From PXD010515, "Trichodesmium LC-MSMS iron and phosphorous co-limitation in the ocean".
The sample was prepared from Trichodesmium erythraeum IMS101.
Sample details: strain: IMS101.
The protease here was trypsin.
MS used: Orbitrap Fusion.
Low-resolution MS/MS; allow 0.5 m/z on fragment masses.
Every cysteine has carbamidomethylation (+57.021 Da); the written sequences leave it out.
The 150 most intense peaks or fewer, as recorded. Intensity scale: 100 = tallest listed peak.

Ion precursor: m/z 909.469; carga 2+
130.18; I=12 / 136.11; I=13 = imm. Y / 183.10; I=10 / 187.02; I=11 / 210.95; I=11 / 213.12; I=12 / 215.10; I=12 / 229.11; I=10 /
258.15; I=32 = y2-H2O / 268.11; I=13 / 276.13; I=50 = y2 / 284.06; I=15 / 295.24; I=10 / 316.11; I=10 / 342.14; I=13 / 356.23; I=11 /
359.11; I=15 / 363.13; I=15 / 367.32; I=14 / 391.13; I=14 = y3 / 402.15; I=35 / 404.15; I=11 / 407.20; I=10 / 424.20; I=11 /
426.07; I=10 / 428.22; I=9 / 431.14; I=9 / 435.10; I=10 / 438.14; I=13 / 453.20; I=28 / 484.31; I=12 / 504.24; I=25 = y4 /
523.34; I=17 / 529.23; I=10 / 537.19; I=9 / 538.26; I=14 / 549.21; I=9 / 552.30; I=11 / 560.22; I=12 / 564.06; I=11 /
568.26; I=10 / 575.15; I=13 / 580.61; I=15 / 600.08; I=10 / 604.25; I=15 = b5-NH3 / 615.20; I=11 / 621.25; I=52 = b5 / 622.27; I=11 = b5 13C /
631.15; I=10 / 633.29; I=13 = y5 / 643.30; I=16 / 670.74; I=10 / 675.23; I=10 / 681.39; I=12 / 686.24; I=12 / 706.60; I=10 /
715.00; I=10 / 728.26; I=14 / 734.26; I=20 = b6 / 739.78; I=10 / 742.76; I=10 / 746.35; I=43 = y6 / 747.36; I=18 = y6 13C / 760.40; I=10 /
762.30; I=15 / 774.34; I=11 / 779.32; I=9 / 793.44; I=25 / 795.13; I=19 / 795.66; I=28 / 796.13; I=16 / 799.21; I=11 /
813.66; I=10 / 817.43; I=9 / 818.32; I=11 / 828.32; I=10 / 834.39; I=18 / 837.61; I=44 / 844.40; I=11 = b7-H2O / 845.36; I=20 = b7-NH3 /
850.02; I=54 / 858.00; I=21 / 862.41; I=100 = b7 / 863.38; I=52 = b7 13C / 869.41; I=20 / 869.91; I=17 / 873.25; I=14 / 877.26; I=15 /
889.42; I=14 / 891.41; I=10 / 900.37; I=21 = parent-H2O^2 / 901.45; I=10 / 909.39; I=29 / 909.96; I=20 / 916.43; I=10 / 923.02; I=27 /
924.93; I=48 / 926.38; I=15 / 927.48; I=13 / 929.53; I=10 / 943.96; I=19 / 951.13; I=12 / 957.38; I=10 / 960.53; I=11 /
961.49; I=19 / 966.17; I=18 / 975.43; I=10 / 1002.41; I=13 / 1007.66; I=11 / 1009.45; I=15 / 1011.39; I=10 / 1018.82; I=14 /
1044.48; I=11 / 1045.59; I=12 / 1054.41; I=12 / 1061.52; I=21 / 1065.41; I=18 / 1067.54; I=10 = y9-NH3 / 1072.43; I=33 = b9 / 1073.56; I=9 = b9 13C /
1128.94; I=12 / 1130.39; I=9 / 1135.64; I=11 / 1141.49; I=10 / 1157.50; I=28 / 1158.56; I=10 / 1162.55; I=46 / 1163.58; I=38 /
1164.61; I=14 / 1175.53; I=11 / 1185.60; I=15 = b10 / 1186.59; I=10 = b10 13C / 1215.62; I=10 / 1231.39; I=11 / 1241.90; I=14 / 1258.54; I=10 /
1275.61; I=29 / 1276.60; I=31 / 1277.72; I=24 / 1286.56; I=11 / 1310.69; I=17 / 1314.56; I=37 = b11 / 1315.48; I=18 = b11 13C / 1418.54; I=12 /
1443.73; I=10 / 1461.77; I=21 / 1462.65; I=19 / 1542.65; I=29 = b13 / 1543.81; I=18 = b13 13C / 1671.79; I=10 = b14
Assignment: RGEYDLQPIIELDEK
ID confidence: confident, 99%
Lower-ranked matches: -
Share of listed intensity explained: 27%
Backbone bonds with an ion: 9 of 14
Protein: Serine--tRNA ligase (serS, Q10YR2)
Location: 21-35